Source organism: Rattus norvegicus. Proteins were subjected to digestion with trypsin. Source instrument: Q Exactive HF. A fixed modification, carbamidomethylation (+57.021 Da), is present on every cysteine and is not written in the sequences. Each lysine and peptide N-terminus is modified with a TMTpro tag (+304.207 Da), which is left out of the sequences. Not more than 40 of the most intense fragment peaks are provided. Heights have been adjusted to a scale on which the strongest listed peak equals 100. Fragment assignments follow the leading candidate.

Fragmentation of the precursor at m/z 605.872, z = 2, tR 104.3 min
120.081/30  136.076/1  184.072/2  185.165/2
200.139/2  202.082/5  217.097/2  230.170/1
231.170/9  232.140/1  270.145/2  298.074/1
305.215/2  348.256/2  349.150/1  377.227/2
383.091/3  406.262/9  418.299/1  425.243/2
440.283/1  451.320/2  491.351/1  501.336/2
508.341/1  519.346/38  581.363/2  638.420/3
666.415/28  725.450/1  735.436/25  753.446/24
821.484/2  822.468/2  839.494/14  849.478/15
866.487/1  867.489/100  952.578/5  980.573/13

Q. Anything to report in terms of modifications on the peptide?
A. Negative.

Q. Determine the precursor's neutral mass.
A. Computed: 1209.729 Da. Method: (m/z − 1.00728) × 2.

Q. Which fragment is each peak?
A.
| m/z | ion |
|---|---|
| 231.170 | y2 |
| 406.262 | b1 |
| 519.346 | b2 |
| 666.415 | b3 |
| 753.446 | b4 |
| 867.489 | b5 |
| 980.573 | b6 |
| 501.336 | b2-H2O |
| 735.436 | b4-H2O |
| 849.478 | b5-H2O |
| 491.351 | a2 |
| 638.420 | a3 |
| 725.450 | a4 |
| 839.494 | a5 |
| 952.578 | a6 |
| 184.072 | internal SN-H2O |
| 202.082 | internal SN |
| 349.150 | internal FSN |
| 120.081 | imm F |
| 305.215 | whole tag |

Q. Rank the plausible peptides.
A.
1) TLFSNIVL: confident

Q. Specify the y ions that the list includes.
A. y2.

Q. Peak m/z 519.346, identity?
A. m/z 519.346 is assigned as b2, that is, the first 2 residues (TL), charge 1+.